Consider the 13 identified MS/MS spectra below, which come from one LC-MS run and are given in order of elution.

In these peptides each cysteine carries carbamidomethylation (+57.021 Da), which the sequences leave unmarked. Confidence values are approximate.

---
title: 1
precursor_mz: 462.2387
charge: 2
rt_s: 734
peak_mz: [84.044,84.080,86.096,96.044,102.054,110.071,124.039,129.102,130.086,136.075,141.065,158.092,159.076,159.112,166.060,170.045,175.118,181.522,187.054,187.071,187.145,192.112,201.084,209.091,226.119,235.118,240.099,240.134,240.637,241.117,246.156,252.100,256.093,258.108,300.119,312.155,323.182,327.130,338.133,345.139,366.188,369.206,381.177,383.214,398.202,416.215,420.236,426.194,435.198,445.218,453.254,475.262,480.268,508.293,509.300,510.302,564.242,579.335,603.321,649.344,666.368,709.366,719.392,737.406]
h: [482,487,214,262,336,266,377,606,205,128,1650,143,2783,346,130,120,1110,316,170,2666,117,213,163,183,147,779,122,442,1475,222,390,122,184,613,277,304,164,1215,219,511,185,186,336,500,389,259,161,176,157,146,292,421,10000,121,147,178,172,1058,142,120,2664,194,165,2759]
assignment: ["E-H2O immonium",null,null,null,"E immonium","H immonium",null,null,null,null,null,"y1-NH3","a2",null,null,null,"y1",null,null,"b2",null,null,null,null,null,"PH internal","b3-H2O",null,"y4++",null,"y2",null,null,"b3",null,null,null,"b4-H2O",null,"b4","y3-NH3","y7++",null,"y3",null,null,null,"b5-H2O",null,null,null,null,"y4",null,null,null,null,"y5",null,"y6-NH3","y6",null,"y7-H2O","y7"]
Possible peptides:
* GEASVPHAR, 99%
Mods: none
Monoisotopic mass: 922.4621 Da
Precursor error: +0.8 ppm
Source protein: Thioredoxin-like protein HCF164, chloroplastic (KIW84_024809, A0A9D4YHQ4)
Position in protein: 229-237
Residues the ladder does not order: G1-E2

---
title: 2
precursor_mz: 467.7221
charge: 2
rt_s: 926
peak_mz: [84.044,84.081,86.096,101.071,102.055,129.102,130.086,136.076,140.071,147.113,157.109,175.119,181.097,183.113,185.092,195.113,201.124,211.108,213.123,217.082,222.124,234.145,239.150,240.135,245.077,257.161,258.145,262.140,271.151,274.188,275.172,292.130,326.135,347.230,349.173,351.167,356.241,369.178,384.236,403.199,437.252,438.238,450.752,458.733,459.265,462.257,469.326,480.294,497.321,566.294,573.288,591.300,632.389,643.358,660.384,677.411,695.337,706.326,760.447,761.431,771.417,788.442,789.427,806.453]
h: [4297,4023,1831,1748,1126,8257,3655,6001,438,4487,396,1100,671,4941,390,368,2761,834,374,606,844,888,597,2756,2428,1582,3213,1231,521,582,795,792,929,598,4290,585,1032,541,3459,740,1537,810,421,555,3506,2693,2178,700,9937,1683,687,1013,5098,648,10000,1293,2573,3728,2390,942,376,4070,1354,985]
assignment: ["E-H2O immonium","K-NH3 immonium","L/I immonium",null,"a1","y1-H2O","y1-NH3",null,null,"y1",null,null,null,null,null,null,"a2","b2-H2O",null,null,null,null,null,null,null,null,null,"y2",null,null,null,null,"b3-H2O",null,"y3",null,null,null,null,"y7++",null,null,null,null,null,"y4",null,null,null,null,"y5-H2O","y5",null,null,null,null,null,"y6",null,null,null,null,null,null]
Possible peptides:
* EVDEISDK, 99%
Mods: none
Monoisotopic mass: 933.4291 Da
Precursor error: +0.6 ppm
Source protein: SLH domain-containing protein (KIW84_022914, A0A9D4YFH8)
Position in protein: 443-450
Residues the ladder does not order: none
Another precursor seems to contribute: RNILYQK, 2+, precursor 467.78. Ions: b2 271.151, y2 275.172, b3 384.236, y3 438.238, b4 497.321, b5 660.384, b6 788.442

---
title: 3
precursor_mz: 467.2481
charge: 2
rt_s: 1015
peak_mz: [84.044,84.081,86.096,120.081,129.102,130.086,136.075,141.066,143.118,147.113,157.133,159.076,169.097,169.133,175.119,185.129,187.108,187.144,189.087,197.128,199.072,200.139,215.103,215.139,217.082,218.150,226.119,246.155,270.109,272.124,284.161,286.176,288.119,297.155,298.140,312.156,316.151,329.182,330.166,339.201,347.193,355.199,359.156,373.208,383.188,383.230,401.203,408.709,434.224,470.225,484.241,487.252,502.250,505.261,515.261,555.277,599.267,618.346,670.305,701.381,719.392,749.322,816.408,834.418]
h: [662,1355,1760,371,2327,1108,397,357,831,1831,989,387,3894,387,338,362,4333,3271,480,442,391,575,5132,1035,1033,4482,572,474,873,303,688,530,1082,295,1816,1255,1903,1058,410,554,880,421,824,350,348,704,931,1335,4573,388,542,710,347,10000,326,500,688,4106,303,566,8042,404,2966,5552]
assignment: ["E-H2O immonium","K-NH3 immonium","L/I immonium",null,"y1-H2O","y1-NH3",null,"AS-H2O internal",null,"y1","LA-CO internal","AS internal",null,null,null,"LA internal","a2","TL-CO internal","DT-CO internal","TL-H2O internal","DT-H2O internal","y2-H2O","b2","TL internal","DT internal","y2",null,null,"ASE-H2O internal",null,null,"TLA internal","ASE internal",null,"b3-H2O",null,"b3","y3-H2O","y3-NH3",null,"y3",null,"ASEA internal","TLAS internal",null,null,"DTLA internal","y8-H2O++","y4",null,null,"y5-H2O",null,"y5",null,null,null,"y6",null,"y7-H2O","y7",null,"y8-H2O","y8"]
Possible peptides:
* VDTLASEAK, 99%
Mods: none
Monoisotopic mass: 932.4815 Da
Precursor error: +0.2 ppm
Source protein: Variant 2, succinate dehydrogenase (KIW84_073334, A0A9D4VQX5)
Position in protein: 126-134
Residues the ladder does not order: none

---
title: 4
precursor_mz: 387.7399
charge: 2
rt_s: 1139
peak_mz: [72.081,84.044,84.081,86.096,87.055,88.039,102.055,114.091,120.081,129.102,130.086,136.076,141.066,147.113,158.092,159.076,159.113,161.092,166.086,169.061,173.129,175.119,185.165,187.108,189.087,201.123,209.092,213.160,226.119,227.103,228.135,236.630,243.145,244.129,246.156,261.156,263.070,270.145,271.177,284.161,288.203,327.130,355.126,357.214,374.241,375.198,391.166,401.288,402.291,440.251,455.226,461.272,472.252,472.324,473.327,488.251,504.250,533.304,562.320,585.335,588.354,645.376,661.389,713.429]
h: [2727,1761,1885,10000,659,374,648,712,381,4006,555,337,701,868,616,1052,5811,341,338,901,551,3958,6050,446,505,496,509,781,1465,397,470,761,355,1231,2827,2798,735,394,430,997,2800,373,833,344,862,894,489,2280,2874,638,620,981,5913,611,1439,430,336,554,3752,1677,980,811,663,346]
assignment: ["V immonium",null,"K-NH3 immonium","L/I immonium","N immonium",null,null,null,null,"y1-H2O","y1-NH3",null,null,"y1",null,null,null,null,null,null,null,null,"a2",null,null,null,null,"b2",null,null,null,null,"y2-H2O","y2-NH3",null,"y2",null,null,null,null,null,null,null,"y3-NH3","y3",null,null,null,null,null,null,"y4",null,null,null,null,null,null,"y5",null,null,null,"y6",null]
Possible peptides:
* LVTSLNK, 99%
Mods: none
Monoisotopic mass: 773.4647 Da
Precursor error: +0.7 ppm
Residues the ladder does not order: none
Another precursor seems to contribute: SVM[Oxidation]DKLPEAR, 3+, precursor 387.87. Ions: y1 175.119, b2 187.108, y2 246.156, y3 375.198, y4 472.252, y5 585.335, y6 713.429

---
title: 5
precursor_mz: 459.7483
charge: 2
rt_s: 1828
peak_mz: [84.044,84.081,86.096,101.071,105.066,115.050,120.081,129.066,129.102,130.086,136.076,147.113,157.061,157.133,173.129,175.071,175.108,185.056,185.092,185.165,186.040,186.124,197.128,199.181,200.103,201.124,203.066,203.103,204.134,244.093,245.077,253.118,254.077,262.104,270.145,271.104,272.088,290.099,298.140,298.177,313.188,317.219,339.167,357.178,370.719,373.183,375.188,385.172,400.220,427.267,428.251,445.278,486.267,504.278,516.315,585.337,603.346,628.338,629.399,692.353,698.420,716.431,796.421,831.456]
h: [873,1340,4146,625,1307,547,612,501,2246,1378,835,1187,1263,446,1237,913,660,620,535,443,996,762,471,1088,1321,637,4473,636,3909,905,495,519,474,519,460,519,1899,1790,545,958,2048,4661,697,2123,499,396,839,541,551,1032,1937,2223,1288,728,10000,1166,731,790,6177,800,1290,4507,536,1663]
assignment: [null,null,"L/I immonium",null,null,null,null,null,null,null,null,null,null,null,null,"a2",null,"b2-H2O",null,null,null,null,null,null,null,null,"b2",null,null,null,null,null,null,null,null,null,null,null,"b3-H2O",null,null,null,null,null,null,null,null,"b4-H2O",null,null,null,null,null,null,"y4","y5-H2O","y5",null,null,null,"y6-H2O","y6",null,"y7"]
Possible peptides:
* SDLSLIDR, 95%
Mods: none
Monoisotopic mass: 917.4818 Da
Precursor error: +0.3 ppm
Source protein: Retrotransposon protein (KIW84_014333, A0A9D5GZ02)
Position in protein: 101-108
Residues the ladder does not order: L5-R8

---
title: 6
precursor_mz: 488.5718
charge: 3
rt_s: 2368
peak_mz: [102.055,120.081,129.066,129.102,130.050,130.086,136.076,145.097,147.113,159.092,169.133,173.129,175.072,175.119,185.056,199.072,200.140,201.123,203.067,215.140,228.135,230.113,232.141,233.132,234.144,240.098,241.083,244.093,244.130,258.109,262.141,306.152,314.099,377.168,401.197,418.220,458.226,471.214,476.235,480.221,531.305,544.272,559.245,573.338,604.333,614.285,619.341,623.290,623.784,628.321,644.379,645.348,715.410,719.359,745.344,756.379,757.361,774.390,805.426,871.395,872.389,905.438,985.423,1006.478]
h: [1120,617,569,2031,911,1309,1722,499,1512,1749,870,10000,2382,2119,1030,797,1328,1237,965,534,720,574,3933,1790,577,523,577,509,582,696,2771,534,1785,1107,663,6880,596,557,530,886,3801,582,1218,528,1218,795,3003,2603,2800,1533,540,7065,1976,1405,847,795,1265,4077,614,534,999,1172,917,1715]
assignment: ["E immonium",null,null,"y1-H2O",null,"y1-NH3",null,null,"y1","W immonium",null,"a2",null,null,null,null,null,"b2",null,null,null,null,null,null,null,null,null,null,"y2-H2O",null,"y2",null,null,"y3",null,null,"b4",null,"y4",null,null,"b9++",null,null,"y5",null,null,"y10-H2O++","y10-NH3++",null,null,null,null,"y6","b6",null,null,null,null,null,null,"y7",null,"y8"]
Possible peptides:
* SIQETWDKVDDK, 99%
Mods: none
Monoisotopic mass: 1462.6940 Da
Precursor error: -0.3 ppm
Source protein: Cyanobacterial aminoacyl-tRNA synthetase CAAD domain-containing protein (KIW84_045588, A0A9D4XJG1)
Position in protein: 82-93
Residues the ladder does not order: S1-I2, Q3-E4
Another precursor seems to contribute: DSENLWGR, 2+, precursor 488.73. Ions: y1 175.119, b2 203.067, y2 232.141, y3 418.220, y4 531.305, y5 645.348, y6 774.390

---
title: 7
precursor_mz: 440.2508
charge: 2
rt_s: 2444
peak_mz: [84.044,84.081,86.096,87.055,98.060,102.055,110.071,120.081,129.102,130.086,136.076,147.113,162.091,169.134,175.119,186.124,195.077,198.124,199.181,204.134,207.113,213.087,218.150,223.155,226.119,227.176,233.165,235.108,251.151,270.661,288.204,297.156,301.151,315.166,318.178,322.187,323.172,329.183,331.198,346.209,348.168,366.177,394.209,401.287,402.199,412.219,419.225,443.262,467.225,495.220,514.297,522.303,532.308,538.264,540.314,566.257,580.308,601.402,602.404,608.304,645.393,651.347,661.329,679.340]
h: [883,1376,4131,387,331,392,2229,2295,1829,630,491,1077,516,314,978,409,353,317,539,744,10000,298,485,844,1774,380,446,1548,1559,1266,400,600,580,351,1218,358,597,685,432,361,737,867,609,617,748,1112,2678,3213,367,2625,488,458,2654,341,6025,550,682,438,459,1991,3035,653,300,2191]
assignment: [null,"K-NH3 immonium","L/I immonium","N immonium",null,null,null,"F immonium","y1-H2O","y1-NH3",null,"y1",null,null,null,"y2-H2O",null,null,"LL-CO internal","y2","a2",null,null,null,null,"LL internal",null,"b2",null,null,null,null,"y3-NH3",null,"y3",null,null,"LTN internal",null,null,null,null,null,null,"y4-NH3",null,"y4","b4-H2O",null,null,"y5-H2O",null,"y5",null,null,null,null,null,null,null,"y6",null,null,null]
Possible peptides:
* SFLLTNGK, 99%
Mods: none
Monoisotopic mass: 878.4862 Da
Precursor error: +1.0 ppm
Residues the ladder does not order: S1-F2
Another precursor seems to contribute: HLDELAVPPQAK, 3+, precursor 439.91. Ions: y2 218.150, b2 251.151, y3 346.209, b3 366.177, b4 495.220, y5 540.314, b5 608.304, b6 679.340

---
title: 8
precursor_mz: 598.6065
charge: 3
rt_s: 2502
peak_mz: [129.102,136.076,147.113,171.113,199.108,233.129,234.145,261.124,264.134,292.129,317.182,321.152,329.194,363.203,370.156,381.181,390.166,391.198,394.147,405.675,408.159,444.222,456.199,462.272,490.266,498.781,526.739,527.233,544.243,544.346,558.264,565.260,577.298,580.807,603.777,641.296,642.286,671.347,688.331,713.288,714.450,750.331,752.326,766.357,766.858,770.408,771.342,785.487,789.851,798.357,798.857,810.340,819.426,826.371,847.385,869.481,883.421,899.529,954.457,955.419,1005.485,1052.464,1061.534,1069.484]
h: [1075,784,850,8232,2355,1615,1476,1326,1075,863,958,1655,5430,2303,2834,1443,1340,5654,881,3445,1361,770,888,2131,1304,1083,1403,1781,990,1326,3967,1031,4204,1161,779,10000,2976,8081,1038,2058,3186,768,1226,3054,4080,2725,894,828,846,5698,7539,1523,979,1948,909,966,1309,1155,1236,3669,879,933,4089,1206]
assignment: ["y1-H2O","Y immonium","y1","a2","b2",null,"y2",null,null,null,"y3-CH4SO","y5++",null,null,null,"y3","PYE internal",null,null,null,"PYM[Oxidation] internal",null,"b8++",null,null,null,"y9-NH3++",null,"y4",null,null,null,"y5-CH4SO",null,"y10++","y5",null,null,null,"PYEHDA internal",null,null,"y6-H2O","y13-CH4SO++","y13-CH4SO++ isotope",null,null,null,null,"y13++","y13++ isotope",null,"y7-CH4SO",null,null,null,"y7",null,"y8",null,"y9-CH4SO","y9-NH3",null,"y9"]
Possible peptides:
* TPPYEHDALEPYM[Oxidation]SK, 99%
Mods: oxidation on M13
Monoisotopic mass: 1792.7978 Da
Precursor error: -0.1 ppm
Source protein: superoxide dismutase (KIW84_053281, A0A9D4WUN8)
Position in protein: 53-67
Residues the ladder does not order: T1-P2, P3-E5, L9-E10

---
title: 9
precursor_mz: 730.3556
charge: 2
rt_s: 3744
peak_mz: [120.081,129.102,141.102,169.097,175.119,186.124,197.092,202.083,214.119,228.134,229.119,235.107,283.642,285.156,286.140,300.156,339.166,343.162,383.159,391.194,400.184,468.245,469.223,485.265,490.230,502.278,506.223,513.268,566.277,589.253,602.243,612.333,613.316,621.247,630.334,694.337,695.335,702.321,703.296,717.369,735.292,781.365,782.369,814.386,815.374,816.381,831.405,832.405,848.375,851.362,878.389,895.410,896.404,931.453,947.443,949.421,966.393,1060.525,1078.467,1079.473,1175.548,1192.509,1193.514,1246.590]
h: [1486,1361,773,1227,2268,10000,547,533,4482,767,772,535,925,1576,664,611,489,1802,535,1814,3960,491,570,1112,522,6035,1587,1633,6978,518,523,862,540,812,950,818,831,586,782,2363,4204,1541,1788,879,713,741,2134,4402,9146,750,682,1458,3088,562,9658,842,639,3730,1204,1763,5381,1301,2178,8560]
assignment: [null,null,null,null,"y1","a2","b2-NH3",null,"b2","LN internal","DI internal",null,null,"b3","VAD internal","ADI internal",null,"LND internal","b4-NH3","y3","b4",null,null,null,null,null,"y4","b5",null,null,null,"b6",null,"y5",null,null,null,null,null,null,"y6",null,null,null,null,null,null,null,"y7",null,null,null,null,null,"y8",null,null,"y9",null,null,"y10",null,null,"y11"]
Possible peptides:
* NVADIVLNDDSER, 99%
Mods: none
Monoisotopic mass: 1458.6951 Da
Precursor error: +1.1 ppm
Source protein: Bifunctional aspartokinase/homoserine dehydrogenase 1 (KIW84_071920, A0A9D4ZWH6)
Position in protein: 105-117
Residues the ladder does not order: N1-V2, S11-E12

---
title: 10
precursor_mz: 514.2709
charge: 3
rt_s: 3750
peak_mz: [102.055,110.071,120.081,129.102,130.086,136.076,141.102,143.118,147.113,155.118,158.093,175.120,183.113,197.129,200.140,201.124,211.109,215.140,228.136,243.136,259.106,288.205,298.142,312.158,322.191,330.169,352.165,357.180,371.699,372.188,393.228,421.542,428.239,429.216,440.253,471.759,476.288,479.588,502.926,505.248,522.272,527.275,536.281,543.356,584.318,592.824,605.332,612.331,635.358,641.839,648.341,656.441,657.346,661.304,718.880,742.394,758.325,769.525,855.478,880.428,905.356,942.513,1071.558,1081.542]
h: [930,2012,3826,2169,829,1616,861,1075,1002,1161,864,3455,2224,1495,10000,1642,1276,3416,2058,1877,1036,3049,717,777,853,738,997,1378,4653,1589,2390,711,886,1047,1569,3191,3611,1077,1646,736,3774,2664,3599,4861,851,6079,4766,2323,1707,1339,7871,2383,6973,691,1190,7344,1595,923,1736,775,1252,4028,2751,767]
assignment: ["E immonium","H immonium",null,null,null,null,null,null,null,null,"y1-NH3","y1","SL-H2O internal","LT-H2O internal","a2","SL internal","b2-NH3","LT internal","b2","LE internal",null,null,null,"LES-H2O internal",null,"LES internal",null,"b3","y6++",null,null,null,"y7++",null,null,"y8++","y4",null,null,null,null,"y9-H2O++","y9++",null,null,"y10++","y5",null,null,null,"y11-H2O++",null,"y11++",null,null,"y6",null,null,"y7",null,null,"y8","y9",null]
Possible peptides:
* NLELESLHESLTR, 99%
Mods: none
Monoisotopic mass: 1539.7893 Da
Precursor error: +1.0 ppm
Source protein: Uncharacterized protein (KIW84_074098, A0A9D4VSV0)
Position in protein: 786-798
Residues the ladder does not order: N1-L2, S10-T12

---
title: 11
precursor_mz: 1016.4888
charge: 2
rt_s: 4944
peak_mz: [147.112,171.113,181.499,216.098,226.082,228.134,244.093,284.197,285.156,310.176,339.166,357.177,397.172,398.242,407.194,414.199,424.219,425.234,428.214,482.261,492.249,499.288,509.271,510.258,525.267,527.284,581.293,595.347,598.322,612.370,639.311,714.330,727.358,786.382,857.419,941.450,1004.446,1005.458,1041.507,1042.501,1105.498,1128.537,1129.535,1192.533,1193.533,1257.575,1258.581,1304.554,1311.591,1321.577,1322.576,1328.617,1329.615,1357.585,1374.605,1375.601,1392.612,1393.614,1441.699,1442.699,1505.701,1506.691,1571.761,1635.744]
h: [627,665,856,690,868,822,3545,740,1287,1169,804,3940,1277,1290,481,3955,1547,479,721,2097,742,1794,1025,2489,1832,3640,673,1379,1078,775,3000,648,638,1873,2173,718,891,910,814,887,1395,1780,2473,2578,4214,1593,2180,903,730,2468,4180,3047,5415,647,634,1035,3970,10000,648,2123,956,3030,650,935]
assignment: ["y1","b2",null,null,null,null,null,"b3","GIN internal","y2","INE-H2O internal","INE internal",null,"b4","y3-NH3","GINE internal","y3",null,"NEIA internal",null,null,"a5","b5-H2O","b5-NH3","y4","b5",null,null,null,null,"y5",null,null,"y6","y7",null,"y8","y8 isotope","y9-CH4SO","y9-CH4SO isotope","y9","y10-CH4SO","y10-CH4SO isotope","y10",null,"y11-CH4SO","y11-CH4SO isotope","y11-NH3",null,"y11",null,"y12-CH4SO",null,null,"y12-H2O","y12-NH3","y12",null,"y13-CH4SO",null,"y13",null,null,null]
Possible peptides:
* IGINEIAESTM[Oxidation]AFNTNYK, 99%
Mods: oxidation on M11
Monoisotopic mass: 2030.9619 Da
Precursor error: +0.6 ppm
Source protein: mitochondrial processing peptidase (KIW84_034697, A0A9D4Y4M4)
Position in protein: 384-401
Residues the ladder does not order: I1-G2

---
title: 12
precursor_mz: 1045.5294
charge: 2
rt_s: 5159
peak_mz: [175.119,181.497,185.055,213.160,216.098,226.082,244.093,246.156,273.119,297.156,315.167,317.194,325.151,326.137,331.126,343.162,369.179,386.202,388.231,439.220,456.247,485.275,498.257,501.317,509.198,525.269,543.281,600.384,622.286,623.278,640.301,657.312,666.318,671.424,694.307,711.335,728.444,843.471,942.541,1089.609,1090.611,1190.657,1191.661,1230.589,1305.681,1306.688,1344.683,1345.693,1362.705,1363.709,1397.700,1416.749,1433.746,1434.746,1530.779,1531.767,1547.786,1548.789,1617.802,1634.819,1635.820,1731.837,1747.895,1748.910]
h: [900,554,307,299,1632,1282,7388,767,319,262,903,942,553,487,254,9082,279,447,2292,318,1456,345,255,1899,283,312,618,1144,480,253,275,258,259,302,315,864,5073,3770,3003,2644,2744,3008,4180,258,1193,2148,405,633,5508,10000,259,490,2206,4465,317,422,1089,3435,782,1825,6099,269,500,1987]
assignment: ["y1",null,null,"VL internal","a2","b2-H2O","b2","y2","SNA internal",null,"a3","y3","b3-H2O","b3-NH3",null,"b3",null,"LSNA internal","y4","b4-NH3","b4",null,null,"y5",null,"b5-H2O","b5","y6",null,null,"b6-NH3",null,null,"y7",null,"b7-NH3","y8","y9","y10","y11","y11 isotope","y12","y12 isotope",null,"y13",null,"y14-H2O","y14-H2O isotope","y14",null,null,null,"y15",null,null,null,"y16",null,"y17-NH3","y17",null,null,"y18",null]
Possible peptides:
* NEVLSNAGDTFVDGAVIAAAR, 99%
Mods: none
Monoisotopic mass: 2089.0440 Da
Precursor error: +0.1 ppm
Source protein: Protein PLASTID TRANSCRIPTIONALLY ACTIVE 14 (KIW84_014193, A0A9D5BM73)
Position in protein: 376-396
Residues the ladder does not order: N1-E2

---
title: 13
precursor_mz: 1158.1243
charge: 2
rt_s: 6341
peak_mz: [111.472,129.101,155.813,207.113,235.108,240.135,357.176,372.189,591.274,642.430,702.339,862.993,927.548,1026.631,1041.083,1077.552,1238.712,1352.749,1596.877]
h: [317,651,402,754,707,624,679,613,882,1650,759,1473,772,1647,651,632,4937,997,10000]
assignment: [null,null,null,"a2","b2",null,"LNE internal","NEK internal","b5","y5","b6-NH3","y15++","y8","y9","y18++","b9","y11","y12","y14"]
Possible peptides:
* YALNEKPFNPDVVADLIQLR, 90%
Mods: none
Monoisotopic mass: 2314.2321 Da
Precursor error: +0.8 ppm
Residues the ladder does not order: Y1-A2, L3-E5, P7-F8, P10-D11, V13-D15, L16-R20

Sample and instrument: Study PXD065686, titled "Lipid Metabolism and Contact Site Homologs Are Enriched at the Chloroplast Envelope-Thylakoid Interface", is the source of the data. Organism: Lathyrus oleraceus. The study asks how lipids move from the chloroplast envelope to the thylakoid membrane, testing for direct membrane contacts. Pea chloroplast membranes were split into inner envelope and thylakoid fractions and then separated on continuous sucrose gradients. Serial gradient fractions were profiled by proteomics to find proteins enriched in an intermediate-density membrane population. The digesting enzyme was trypsin. Instrument: Orbitrap Eclipse.